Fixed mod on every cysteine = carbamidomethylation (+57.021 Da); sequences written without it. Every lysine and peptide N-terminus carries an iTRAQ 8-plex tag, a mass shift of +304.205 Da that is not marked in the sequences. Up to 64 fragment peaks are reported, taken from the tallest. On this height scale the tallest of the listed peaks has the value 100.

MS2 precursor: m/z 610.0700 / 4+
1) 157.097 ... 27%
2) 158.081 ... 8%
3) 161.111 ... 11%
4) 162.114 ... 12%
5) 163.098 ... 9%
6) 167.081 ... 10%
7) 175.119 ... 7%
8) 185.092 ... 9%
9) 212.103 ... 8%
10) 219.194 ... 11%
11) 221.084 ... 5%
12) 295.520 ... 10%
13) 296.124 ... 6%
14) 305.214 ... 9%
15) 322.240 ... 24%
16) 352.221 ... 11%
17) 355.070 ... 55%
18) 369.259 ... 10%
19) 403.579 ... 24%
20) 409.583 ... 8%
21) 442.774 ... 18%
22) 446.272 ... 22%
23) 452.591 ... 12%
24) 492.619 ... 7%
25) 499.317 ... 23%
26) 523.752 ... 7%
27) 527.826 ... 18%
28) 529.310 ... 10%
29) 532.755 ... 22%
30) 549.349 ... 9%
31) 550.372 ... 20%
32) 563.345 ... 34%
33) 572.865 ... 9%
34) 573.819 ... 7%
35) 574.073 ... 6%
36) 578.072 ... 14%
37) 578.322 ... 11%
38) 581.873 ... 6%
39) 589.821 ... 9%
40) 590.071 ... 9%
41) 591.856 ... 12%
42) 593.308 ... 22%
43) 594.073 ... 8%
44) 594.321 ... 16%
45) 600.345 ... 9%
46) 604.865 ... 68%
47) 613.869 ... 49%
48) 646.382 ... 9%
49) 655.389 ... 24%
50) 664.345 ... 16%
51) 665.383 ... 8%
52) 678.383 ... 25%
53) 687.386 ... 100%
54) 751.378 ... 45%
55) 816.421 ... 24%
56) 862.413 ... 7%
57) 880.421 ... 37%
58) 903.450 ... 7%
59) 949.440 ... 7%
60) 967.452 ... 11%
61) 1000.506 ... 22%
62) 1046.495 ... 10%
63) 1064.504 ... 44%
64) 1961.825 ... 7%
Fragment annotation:
- y1 +R, 175.12
- y4 +GTI, 446.27
- y5 +M[Oxidation], 593.31
- y6 +A, 664.35
- y7 +S, 751.38
- y8 +E, 880.42
- y9 +S, 967.45
- y10 +P, 1064.50
- y10 2+, 532.76
- b1 2+ +K, 369.26
- b2 2+ +M[Oxidation], 442.77
- b3 2+ +L, 499.32
- b4 2+ +G, 527.83
- b5 2+ +A, 563.35
- b6 2+ +T, 613.87
- b7 2+ +M[Oxidation], 687.39
- y5-CH4SO, 529.31
- y6-CH4SO, 600.35
- y8-CH4SO, 816.42
- y8-H2O, 862.41
- y9-CH4SO, 903.45
- y9-H2O, 949.44
- y10-CH4SO, 1000.51
- y10-H2O, 1046.50
- y10-H2O 2+, 523.75
- b6-H2O 2+, 604.87
- b7-H2O 2+, 678.38
- precursor-CH4SO 4+, 594.07
- int PS-CO, 157.10
- int PS-H2O, 167.08
- int PS, 185.09
- whole tag, 305.21
- precursor-CH4SO 4+ iso1, 594.32
Likeliest peptide: KM[Oxidation]LGATM[Oxidation]PSESAM[Oxidation]GTIR (confident, 99%)
Elemental formula: C87[13C]14H177N27[15N]2O33S3 | Share of listed intensity explained: 66% | Bond coverage: 14 of 16 | Precursor neutral mass: 2436.251 Da

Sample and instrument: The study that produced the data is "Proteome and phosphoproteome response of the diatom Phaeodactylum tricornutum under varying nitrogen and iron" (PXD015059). Taxon: Phaeodactylum tricornutum. Experimental condition: material: cells; fraction: fraction 4. MS used: LTQ Orbitrap Velos.